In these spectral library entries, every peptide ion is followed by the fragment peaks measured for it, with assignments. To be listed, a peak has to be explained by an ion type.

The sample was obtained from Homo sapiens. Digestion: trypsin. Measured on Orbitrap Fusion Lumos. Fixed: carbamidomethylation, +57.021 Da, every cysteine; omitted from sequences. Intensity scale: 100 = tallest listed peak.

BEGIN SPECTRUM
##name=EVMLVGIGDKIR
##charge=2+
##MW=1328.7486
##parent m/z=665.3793
|m/e|Height %|Ion|
|---|---|---|
|175.12|12|y1|
|201.12|34|a2|
|211.11|9|b2-H2O|
|217.14|14|internal ML-CO|
|229.12|40|b2|
|245.13|10|internal ML|
|342.15|18|b3-H2O|
|360.16|36|b3|
|416.30|15|y3|
|429.26|5|y8^2|
|445.24|4|a4|
|455.23|6|b4-H2O|
|473.24|13|b4|
|485.81|4|y9^2|
|531.32|4|y4|
|551.33|9|y10^2|
|588.35|22|y5|
|701.43|12|y6|
|741.42|5|y7-NH3|
|758.45|100|y7|
|857.52|64|y8|
|970.60|35|y9|
|1101.64|25|y10|
END SPECTRUM
Est. probability: 99%

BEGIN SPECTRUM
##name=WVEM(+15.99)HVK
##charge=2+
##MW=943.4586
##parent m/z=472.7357
|m/e|Height %|Ion|
|---|---|---|
|110.07|12|Imm-H|
|129.10|16|y1-H2O|
|130.09|13|y1-NH3|
|147.11|23|y1|
|159.09|100|Imm-W|
|237.13|6|internal HV|
|246.18|12|y2|
|258.16|89|a2|
|286.15|13|b2|
|350.15|6|b5^2|
|383.24|16|y3|
|390.68|70|b6-H2O^2|
|396.13|5|internal EM(+15.99)H-H2O|
|414.14|11|internal EM(+15.99)H|
|464.22|56|precursor-NH3^2|
|466.28|8|y4-CH4SO|
|513.21|19|internal VEM(+15.99)H|
|530.28|15|y4|
|595.32|45|y5-CH4SO|
|641.31|18|y5-H2O|
|659.32|82|y5|
|694.39|36|y6-CH4SO|
|758.39|62|y6|
|780.35|50|b6-H2O|
END SPECTRUM
Est. probability: 99%